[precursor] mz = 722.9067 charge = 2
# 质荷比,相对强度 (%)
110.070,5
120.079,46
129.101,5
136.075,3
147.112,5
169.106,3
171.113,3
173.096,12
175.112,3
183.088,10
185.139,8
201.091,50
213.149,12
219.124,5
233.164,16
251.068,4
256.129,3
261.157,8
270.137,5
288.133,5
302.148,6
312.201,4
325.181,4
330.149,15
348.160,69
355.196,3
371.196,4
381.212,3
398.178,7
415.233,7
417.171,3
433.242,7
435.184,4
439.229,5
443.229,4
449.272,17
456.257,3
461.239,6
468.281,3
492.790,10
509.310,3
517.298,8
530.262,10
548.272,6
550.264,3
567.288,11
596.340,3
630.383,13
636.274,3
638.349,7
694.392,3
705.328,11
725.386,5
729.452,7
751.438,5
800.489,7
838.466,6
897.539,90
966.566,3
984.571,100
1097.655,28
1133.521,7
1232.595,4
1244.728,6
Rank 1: EAFISPAVLQELK
Confidence: almost certain
Modifications: none; Formula: C67H109N15O20; Calculated monoisotopic mass: 1443.7973 Da; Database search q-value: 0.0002; Species: Heligmosomoides polygyrus
Marked peaks:
mz,ion
120.08,immonium F
129.10,y1-H2O
147.11,y1
171.11,int(AV)
233.16,int(FI-CO)
256.13,int(SPA)
261.16,int(FI)
330.15,b3-H2O
348.16,b3
355.20,int(SPAV)
433.24,a4
443.23,b4-H2O
449.27,y8(2+)
461.24,b4
492.79,y9(2+)
509.31,int(PAVLQ)
517.30,y4
530.26,b5-H2O
548.27,b5
630.38,y5
638.35,int(PAVLQE)
729.45,y6
800.49,y7
897.54,y8
966.57,y9-H2O
984.57,y9
1097.66,y10
1244.73,y11

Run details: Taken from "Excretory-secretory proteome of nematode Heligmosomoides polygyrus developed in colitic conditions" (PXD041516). The biological source of the sample is Heligmosomoides polygyrus bakeri. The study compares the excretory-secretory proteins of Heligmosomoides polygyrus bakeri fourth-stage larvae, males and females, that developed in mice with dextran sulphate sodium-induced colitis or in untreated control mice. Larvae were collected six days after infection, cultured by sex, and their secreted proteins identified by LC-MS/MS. Recorded for this sample: material: excretory-secretory products; time: L4 stage (6 days post infection). enzyme=trypsin. Measurements were performed with LTQ Orbitrap Elite as the instrument.